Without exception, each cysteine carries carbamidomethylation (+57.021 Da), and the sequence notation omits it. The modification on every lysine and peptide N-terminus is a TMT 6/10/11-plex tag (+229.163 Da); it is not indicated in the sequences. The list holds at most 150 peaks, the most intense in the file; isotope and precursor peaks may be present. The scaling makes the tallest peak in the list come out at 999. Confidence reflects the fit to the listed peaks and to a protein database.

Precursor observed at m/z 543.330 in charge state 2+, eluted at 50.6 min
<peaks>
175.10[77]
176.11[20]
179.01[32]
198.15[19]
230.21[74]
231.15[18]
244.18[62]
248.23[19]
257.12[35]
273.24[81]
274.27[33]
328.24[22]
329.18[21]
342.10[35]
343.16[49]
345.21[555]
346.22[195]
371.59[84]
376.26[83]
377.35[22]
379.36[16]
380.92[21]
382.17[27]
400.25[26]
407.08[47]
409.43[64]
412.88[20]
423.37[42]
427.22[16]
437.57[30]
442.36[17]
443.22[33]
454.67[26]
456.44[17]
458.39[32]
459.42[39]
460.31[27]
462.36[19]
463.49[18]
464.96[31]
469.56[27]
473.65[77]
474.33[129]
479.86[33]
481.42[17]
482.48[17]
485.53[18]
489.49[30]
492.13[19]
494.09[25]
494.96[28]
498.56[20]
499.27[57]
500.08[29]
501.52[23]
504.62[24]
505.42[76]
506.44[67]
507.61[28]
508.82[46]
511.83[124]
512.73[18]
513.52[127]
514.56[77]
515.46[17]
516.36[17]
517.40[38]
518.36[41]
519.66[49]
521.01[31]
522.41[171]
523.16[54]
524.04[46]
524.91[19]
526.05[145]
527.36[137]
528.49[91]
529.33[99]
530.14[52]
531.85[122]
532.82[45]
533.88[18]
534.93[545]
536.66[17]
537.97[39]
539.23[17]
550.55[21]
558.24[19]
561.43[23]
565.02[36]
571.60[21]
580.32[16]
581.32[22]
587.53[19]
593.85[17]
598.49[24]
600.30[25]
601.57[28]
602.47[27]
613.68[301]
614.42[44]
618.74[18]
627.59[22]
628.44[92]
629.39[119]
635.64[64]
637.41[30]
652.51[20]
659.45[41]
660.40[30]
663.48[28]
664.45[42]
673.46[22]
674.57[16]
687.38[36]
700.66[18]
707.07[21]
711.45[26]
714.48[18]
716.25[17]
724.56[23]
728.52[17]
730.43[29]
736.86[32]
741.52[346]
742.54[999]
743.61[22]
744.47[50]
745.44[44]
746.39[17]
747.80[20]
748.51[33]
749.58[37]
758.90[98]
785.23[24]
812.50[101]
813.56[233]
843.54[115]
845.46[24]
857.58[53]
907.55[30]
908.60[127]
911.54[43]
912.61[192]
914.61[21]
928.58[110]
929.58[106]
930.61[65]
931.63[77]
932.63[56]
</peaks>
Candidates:
1. DPSVLAVR (prob. 0.95)
Formula: C45[13C]4H85N12[15N]O14
Monoisotopic mass: 1084.6443 Da
Share of listed intensity explained: 15%
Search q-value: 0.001
Protein: Phosphatidylinositol 4-phosphate 3-kinase C2 domain-containing subunit beta (PIK3C2B, O00750)
Protein's organism: Homo sapiens
Observed mass: 1084.645 Da
Residues the ladder does not order: P2-S3, L5-A6
Peaks accounted for: b(1) or y(3) = 345.21; y(7) = 741.52; b(6) = 812.50; b(3) = 529.33; b(4) = 628.44; y(1) = 175.10; b(7) = 911.54; y(2) = 274.27; y(4) = 458.39; y(3)-NH3 = 328.24

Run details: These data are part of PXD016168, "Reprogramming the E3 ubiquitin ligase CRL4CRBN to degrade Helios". The sample comes from Homo sapiens. The sample: run type: fraction series; strain: Jurkat; material: cells; health: T-cell acute lymphoblastic leukemia cell line; time: 4 hours; tmt channels: vehicle (DMSO) x3, ALV1 1 µM, ALV2 1 µM; fraction: 22. Proteolytic enzyme: trypsin. MS2 spectra: CID, acquired on Orbitrap Fusion Lumos. Expect fragment mass errors of up to 0.5 m/z.